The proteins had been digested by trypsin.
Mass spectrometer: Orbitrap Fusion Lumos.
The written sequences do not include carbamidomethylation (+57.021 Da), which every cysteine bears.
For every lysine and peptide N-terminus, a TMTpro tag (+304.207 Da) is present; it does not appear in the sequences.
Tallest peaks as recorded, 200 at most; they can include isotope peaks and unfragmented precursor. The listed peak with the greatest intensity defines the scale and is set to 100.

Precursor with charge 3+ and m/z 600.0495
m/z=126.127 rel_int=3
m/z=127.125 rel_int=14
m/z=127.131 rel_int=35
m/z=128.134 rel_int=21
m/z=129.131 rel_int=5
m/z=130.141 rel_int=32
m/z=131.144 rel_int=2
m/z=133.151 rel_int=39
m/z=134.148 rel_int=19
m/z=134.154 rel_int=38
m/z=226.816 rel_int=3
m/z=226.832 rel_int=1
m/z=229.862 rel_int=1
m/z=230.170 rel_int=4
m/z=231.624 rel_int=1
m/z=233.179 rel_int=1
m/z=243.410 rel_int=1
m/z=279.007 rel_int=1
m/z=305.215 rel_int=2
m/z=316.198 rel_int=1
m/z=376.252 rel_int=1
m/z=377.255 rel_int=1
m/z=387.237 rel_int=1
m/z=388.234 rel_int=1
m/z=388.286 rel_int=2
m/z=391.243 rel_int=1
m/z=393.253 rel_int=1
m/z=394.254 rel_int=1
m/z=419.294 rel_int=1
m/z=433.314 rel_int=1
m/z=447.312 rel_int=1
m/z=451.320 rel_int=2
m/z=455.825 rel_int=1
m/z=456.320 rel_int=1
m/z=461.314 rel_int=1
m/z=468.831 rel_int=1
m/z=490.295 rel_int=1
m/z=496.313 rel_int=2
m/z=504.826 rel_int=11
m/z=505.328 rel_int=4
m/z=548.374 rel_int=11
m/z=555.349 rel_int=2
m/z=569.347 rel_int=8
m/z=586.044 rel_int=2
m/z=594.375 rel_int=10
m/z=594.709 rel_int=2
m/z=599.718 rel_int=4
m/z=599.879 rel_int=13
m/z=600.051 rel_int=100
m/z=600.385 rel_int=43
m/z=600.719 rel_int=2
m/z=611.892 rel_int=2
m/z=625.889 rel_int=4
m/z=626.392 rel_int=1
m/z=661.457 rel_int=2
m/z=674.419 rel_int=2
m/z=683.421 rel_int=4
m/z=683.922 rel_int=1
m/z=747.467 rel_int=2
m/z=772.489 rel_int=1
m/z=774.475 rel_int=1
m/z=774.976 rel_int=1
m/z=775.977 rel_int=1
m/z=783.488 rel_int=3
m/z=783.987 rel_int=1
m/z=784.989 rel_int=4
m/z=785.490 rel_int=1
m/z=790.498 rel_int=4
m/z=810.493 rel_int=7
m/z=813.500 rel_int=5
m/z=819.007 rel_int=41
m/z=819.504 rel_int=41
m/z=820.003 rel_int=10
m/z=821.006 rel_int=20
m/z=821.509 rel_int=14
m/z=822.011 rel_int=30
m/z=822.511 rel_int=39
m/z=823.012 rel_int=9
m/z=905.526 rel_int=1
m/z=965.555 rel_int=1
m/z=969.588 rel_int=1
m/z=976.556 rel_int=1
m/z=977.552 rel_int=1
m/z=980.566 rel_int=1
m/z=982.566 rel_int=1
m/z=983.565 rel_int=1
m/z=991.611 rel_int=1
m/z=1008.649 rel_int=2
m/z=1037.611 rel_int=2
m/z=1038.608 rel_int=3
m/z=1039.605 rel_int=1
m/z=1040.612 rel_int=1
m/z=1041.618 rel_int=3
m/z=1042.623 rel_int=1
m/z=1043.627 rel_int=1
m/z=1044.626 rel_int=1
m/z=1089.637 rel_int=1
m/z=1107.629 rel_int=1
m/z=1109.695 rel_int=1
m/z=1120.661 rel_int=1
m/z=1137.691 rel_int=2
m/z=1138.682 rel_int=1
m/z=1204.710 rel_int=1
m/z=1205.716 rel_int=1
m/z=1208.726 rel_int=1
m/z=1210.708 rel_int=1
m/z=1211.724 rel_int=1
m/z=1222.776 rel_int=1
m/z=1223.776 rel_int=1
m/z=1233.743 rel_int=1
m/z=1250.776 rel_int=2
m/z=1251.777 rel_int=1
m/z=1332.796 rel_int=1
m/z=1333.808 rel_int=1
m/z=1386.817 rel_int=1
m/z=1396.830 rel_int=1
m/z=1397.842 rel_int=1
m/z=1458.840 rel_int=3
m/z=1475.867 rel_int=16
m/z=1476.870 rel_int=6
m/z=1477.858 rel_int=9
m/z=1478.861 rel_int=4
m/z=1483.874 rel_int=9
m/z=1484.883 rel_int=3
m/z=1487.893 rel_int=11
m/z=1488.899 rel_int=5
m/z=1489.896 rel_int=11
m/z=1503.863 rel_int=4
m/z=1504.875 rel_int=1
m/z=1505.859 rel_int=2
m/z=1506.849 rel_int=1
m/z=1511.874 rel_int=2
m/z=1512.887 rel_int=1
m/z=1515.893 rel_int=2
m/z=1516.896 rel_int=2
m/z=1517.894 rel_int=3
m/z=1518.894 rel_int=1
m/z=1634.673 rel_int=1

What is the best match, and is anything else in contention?
RKDELPK
Conf.: 0.99

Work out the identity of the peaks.
  126.127 tag reporter
  127.125 tag reporter
  127.131 tag reporter
  128.134 tag reporter
  129.131 tag reporter
  130.141 tag reporter
  131.144 tag reporter
  133.151 tag reporter
  134.148 tag reporter
  134.154 tag reporter
  305.215 whole tag
  387.237 y4-NH3++
  447.312 b2++
  451.320 y1+
  461.314 b1+
  496.313 b3-NH3++
  504.826 b3++
  505.328 b3++ isotope
  548.374 y2+
  569.347 b4++
  594.375 precursor-NH3+++
  594.709 precursor-NH3+++ isotope
  600.051 precursor+++
  600.385 precursor+++ isotope
  600.719 precursor+++ 2nd isotope
  625.889 b5++
  626.392 b5++ isotope
  661.457 y3+
  674.419 b6++
  772.489 y4-H2O+
  790.498 y4+
  905.526 y5+
  991.611 b3-NH3+
  1008.649 b3+
  1109.695 a4+
  1120.661 b4-NH3+
  1137.691 b4+
  1222.776 a5+
  1223.776 a5+ isotope
  1233.743 b5-NH3+
  1250.776 b5+
  1251.777 b5+ isotope

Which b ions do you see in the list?
b1, b2, b3, b4, b5 and b6.

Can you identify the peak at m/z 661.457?
m/z 661.457 represents y3+, namely the last 3 residues (LPK), charge 1+.